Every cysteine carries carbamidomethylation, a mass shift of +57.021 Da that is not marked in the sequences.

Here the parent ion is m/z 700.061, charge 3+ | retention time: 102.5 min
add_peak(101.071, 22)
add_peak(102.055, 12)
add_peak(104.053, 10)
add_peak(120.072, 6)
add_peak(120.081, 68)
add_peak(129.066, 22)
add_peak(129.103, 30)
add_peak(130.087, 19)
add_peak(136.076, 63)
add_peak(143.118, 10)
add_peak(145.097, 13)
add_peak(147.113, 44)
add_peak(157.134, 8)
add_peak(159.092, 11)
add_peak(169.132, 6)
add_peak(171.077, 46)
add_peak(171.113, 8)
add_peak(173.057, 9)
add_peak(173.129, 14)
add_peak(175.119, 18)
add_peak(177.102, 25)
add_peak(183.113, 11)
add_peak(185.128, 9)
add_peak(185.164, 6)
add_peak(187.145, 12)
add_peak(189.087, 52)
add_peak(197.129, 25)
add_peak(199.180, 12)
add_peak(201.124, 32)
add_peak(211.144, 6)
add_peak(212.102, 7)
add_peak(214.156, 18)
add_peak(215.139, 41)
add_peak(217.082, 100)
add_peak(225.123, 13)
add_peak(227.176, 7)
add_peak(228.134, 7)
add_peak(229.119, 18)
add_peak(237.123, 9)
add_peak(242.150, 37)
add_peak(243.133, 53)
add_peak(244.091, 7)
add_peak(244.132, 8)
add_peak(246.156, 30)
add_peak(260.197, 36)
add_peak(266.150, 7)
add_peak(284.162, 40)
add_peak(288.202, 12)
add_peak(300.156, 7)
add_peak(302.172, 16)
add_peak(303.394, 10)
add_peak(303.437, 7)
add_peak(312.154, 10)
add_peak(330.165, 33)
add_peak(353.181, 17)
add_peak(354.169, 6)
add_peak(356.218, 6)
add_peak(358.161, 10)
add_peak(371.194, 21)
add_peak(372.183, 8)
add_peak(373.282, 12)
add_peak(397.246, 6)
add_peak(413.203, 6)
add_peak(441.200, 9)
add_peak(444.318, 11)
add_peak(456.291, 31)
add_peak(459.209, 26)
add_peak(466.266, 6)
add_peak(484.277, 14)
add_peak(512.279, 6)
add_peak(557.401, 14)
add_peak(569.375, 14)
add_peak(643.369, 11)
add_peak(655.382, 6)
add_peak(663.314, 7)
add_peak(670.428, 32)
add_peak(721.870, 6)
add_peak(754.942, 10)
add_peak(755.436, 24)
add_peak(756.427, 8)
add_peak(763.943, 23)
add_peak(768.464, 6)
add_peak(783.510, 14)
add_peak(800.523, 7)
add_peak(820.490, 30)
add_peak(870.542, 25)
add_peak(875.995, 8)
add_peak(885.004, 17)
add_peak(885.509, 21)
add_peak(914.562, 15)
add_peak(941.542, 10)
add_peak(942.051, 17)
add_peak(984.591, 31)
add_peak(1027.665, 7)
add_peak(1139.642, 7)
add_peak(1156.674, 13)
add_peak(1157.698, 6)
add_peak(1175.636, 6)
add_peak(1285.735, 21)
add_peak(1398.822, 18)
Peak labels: Q immonium = 101.071, E immonium = 102.055, y_1-H2O = 129.103, y_1-NH3 = 130.087, y_1 = 147.113, y_3^2 = 187.145, a_2 = 189.087, b_2 = 217.082, y_2 = 260.197, int DLA = 300.156, a_3 = 302.172, b_3-H2O = 312.154, b_3 = 330.165, int EIQ-H2O = 353.181, int LEI = 356.218, int DLE = 358.161, int EIQ = 371.194, y_3 = 373.282, b_4-H2O = 441.200, y_4 = 444.318, b_4 = 459.209, int LEIQ = 484.277, y_5 = 557.401, y_11^2 = 643.369, y_13-H2O^2 = 754.942, y_13-NH3^2 = 755.436, y_13^2 = 763.943, y_7 = 800.523, y_14^2 = 820.490, y_15-H2O^2 = 875.995, y_15^2 = 885.004, y_15^2 13C = 885.509, y_8 = 914.562, y_16^2 = 941.542, y_16^2 13C = 942.051, y_11 = 1285.735, y_12 = 1398.822
Likeliest peptide: TDLEIQIEELNKDLALLK, 0.99
Mods: none | Molecular formula: C93H160N22O32 | Calculated monoisotopic mass: 2097.1569 Da | Share of listed intensity explained: 43% | Cleavages seen: 13 of 17

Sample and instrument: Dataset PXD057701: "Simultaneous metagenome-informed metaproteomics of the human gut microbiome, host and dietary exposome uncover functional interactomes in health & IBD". Species listed for the study: Homo sapiens and Mus musculus. Protein digestion was performed with trypsin. For these spectra the fragmentation method was HCD.